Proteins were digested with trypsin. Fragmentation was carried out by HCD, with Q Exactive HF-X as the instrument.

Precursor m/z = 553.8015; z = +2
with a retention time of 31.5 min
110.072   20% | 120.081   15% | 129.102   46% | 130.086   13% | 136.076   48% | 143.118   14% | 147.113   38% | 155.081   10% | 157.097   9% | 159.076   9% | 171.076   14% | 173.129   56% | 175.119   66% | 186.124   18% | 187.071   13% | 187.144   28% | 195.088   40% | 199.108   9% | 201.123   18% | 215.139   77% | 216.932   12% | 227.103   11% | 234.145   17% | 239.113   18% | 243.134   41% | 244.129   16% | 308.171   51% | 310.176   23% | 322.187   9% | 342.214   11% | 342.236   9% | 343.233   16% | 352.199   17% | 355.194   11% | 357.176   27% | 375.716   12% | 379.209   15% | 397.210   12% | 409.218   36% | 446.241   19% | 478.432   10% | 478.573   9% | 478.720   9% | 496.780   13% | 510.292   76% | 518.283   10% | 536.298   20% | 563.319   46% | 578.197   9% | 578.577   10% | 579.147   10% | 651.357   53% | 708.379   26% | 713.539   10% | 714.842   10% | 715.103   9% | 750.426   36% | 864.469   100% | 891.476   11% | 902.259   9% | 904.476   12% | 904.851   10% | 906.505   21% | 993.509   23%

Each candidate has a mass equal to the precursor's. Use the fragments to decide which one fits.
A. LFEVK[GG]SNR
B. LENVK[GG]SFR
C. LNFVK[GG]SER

B, sequence LENVK[GG]SFR. Ion matches (b and y): 2 for A, 10 for B and 2 for C.

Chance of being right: 99%
Marked peaks: y1+ 175.119, y2+ 322.187, y3+ 409.218, y4+ 651.357, y5+ 750.426, y5++ 375.716, y6+ 864.469, y7+ 993.509, b2+ 243.134, b3+ 357.176, a2+ 215.139, Imm-F 120.081